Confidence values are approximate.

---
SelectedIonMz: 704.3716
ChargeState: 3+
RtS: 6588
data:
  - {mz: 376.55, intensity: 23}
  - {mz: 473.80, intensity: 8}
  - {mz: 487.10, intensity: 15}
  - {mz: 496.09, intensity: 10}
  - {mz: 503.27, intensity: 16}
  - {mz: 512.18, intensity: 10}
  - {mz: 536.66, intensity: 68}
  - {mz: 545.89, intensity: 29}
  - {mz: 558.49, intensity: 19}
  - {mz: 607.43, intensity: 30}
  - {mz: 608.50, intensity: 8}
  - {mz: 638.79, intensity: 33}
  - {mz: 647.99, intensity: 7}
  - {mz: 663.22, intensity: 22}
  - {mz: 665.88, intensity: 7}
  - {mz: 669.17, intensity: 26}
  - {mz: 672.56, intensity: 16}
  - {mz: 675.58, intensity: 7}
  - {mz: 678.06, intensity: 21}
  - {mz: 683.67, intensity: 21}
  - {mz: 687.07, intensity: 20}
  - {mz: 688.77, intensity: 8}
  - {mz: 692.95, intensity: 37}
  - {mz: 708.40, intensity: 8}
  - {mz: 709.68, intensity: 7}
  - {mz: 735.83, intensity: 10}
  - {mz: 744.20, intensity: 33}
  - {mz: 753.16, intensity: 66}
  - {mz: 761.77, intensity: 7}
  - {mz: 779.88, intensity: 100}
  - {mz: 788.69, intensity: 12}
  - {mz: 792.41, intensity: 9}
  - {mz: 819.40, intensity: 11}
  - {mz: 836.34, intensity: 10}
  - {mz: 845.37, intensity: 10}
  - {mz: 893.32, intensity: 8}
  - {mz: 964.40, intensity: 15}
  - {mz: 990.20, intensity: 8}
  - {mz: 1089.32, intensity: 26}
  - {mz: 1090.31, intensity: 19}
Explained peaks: 376.55: y1; 487.10: b7-H2O²⁺; 496.09: b7²⁺; 536.66: y2 or b8-H2O²⁺; 607.43: y3; 608.50: y3 M+1; 638.79: b9²⁺; 708.40: y4; 744.20: b11-H2O²⁺; 753.16: b11²⁺; 788.69: b12²⁺; 819.40: y5-NH3; 836.34: y5
Candidate sequences:
1. [+229.1629]-VISAC[+57.0215]TEVWQTAC[+57.0215]K[+229.1629] (prob. 99%)
PTMs: a TMT 6/10/11-plex tag on the N-terminus, carbamidomethylation on C5, carbamidomethylation on C13 and a TMT 6/10/11-plex tag on K14
Explained intensity: 40%
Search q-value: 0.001
Order not fixed by the main ion series: V1-E7, V8-W9

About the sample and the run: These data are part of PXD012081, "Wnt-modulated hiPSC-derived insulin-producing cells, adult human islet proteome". Organism of origin: Homo sapiens. The sample: run type: fraction series; material: hiPSC-derived pancreatic endocrine cells and adult pancreatic islets (mixed in TMT pool); extract: basic pH reversed-phase peptide fraction. Protease: trypsin. Run on Orbitrap Fusion, fragmented with CID. MS2 resolution: low (0.5 m/z tolerance).